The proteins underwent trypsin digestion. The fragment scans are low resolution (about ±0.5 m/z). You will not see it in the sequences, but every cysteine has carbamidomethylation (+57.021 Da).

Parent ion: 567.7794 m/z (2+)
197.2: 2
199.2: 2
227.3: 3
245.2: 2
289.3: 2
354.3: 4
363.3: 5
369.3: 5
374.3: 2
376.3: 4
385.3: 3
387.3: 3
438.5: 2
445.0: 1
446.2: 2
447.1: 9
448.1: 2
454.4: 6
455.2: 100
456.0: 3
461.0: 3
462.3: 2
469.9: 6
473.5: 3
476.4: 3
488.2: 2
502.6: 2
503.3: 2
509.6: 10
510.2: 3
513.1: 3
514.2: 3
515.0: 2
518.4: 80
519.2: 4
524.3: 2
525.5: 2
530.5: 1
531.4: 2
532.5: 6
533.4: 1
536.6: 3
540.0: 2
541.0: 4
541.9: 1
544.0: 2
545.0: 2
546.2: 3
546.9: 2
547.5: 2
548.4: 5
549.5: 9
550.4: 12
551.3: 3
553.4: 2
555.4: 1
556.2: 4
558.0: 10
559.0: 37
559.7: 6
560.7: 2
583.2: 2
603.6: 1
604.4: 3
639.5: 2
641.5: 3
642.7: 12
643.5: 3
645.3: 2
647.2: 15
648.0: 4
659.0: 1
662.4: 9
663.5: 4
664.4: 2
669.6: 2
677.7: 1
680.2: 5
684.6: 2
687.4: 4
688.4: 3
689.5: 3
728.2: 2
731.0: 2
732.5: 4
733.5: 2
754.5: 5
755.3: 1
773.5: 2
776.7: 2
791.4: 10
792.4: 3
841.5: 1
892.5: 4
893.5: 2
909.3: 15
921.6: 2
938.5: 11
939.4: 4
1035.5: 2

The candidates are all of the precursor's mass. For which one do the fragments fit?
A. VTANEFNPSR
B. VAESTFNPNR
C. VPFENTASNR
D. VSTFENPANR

It's C: VPFENTASNR. b and y ions with a match: 6 for A, 7 for B, 13 for C and 3 for D.

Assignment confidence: very strong, 99%
Fragment assignments:
y3: 376.3
y4: 447.1
y5: 548.4
y6: 662.4
y7: 791.4
y8: 938.5
y9 2+: 518.4
b6: 688.4
y5-NH3: 531.4
y9-H2O 2+: 509.6
b4-H2O: 455.2
p-H2O 2+: 559.0
y4 isotope: 448.1
y6 isotope: 663.5
y7 isotope: 792.4
y8 isotope: 939.4